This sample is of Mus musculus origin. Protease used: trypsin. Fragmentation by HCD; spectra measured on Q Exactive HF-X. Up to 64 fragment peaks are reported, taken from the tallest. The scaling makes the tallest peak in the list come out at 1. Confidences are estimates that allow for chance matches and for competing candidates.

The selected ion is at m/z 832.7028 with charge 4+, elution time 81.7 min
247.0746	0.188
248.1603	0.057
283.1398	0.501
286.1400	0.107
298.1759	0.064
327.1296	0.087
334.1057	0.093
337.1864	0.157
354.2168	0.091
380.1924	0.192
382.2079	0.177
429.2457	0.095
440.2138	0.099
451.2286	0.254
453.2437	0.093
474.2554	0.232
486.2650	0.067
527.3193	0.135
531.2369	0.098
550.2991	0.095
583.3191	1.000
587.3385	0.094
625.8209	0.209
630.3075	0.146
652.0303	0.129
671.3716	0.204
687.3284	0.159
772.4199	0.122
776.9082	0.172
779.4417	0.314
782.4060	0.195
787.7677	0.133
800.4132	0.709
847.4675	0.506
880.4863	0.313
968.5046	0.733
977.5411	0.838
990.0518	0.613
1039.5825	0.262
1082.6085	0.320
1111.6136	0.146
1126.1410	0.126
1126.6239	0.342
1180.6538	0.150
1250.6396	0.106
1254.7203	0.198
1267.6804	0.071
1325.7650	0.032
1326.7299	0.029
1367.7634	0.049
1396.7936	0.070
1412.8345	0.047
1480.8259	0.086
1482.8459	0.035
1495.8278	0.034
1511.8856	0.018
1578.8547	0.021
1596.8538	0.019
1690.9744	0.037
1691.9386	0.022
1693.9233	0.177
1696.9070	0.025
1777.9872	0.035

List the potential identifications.
(+42.01)-SGSKEVGIPAPNAVATLPDNIKFVTPVPGPQGK, probability 99%

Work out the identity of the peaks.
283.1398 int(APN), 286.1400 int(EVG), 298.1759 int(VTP), 327.1296 int(PDN), 380.1924 int(PAPN), 382.2079 int(PNAV), 429.2457 y4+, 440.2138 int(LPDN), 451.2286 int(PAPNA), 453.2437 int(PNAVA), 486.2650 y5+, 531.2369 b5+, 550.2991 int(PAPNAV), 583.3191 y6+, 625.8209 b13++, 630.3075 b6+, 687.3284 b7+, 772.4199 a8+, 779.4417 y8+, 782.4060 b8-H2O+, 800.4132 b8+, 847.4675 y16++, 880.4863 y9+, 968.5046 b10+, 990.0518 y19++, 1039.5825 y20++, 1126.6239 y11+, 1180.6538 y23++, 1250.6396 b13+, 1254.7203 y12+, 1578.8547 y15-H2O+, 1596.8538 y15+, 1693.9233 y16+

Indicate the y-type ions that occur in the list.
y4, y5, y6, y8, y9, y11, y12, y15, y16, y19, y20 and y23.

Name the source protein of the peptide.
Zinc finger protein 609 (Znf609, Q8BZ47), residues 52 to 84 (other genes whose proteins hold it: 1).

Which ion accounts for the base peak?
The signal at m/z 583.3191 is annotated y6+: the last 6 residues (PGPQGK), charge 1+.